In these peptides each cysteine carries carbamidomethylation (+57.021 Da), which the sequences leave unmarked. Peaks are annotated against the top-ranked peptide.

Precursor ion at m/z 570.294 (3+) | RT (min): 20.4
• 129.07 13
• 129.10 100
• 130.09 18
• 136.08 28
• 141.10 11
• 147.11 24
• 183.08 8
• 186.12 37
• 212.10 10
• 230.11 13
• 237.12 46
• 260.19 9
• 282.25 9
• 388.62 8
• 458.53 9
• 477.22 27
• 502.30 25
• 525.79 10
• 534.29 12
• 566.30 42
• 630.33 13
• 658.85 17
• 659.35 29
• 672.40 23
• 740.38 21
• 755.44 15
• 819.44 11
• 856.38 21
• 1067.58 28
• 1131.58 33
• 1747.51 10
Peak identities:
147.11  y1 +K
260.19  y2 +L
502.30  y4 +NQ
672.40  y6 +GI
819.44  y7 +M(+15.99)
1131.58  y10 +PTN
566.30  y10++
630.33  y11++ +K
658.85  y12++ +G
740.38  y13++ +Y
129.07  b2 +GA
230.11  b3 +T
129.10  y1-H2O
130.09  y1-NH3
755.44  y7-CH4SO
1067.58  y10-CH4SO
212.10  b3-H2O
186.12  int. GK
136.08  imm Y
Matches:
- GATYGKPTNM(+15.99)GINQLK - 0.99
PTMs: oxidation on M10
Theoretical neutral mass: 1707.8614 Da
Share of listed intensity explained: 71%
Source protein: Ribosomal protein L15 (ASPBRDRAFT_172742, A0A1L9UTQ4)
Residues: 78-93
Organism: Aspergillus brasiliensis
Order not shown by the fragments: G1-A2, P7-N9, G11-I12, N13-Q14

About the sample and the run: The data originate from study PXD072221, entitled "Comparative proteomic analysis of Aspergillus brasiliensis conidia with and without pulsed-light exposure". organism=Aspergillus brasiliensis CBS 101740. Enzyme used for proteolysis: trypsin. Tandem mass spectra were obtained on Q Exactive HF.